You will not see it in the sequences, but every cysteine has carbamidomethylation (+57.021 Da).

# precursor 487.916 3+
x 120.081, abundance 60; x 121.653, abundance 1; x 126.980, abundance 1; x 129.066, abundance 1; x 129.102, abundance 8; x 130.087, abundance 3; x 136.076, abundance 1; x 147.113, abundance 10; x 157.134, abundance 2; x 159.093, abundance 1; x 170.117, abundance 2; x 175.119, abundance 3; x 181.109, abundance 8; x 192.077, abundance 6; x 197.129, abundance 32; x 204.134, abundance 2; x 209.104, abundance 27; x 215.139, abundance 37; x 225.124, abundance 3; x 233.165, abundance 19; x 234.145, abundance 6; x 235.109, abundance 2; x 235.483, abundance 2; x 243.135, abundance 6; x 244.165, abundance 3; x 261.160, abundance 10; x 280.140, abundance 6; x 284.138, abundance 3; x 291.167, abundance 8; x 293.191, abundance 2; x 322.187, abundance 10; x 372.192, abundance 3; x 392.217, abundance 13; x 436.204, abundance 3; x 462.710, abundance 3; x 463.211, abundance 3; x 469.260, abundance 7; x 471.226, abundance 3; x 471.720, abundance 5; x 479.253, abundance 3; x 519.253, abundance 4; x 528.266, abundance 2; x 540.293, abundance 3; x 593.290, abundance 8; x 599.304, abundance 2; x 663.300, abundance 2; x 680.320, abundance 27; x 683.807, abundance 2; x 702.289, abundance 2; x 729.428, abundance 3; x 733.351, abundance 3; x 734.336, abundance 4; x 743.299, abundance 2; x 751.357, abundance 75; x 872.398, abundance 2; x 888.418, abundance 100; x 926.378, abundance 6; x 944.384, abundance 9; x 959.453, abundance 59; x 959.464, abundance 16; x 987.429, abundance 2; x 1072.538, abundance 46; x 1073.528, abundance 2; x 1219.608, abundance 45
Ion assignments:
| m/z | ion |
|---|---|
| 147.113 | y1 |
| 234.145 | y2 |
| 291.167 | y3 |
| 392.217 | y4 |
| 593.290 | y6 |
| 680.320 | y7 |
| 751.357 | y8 |
| 888.418 | y9 |
| 959.453 | y10 |
| 1072.538 | y11 |
| 1219.608 | y12 |
| 243.135 | b2 |
| 129.102 | y1-H2O |
| 130.087 | y1-NH3 |
| 663.300 | y7-NH3 |
| 733.351 | y8-H2O |
| 734.336 | y8-NH3 |
| 436.204 | y9-NH3++ |
| 471.226 | y10-H2O++ |
| 471.720 | y10-NH3++ |
| 528.266 | y11-NH3++ |
| 225.124 | b2-H2O |
| 372.192 | b3-H2O |
| 215.139 | a2 |
| 181.109 | int(AH-CO) |
| 209.104 | int(AH) |
| 233.165 | int(LF-CO) |
| 261.160 | int(LF) |
| 280.140 | int(AHA) |
| 322.187 | int(LAH) |
| 120.081 | imm. F |
ID: ELFLAHASNSTGSK, 99%
PTMs: none
Bonds covered: 11 of 13
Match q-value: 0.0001
From protein: CCAAT/enhancer-binding protein gamma-like (LOC113494258, A0A7E5VJ43)
Residues the ladder does not order: E1-L2, N9-S10

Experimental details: Organisms in this study: Spodoptera frugiperda and Trichoplusia ni. The sample: strain: High Five; material: cells; extract: tryptic peptides, high pH reversed-phase prefractionated; method: MaxQuant Andromeda peak list, HCD FTMS. For digestion, trypsin was used. Charge deconvolution was applied to those fragments whose charge was readable.